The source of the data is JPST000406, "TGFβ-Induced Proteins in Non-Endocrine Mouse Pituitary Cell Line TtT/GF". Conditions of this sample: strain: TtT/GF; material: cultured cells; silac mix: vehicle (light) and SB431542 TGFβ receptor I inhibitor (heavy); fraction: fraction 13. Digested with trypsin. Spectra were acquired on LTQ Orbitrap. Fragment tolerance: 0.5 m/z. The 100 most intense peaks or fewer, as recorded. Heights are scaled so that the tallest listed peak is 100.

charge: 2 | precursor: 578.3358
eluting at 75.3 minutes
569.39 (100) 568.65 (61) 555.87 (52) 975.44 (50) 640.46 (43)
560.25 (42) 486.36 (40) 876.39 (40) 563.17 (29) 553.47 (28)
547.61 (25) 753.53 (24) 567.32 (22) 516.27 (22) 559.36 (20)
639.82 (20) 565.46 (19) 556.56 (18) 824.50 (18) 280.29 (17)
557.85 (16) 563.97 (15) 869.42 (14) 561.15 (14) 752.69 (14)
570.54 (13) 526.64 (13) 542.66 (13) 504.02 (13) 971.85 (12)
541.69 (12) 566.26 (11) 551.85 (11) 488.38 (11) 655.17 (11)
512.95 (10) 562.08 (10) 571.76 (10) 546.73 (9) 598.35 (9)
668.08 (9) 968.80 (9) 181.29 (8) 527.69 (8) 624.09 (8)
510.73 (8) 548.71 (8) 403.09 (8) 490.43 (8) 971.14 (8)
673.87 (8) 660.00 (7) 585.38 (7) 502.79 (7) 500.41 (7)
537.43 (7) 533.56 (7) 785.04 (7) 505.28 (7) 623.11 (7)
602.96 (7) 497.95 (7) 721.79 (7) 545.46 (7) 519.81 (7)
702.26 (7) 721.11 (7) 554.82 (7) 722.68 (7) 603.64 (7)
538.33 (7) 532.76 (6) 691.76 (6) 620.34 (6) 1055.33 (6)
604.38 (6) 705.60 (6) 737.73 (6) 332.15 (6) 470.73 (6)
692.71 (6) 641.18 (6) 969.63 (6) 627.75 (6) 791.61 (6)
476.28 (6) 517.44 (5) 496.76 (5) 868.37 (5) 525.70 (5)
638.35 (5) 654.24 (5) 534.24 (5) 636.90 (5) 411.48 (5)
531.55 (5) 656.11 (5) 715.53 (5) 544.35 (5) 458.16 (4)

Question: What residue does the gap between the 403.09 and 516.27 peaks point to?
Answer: The gap amounts to 113.18; the matching residue is leucine or isoleucine (L/I) at residue mass 113.08.

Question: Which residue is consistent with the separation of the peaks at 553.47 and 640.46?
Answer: The gap comes to 86.99. The residue that fits is serine (S), residue mass 87.03.

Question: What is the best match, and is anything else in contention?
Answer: ALFAISC(cam)LVR(+6), 0.99

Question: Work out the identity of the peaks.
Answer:
mz,ion
181.29,y1
280.29,y2
553.47,y4
640.46,y5
753.53,y6
824.50,y7
486.36,y8++
332.15,b3
403.09,b4
516.27,b5
876.39,b8
975.44,b9
585.38,b6-H2O
569.39,prec-H2O++
517.44,b5 13C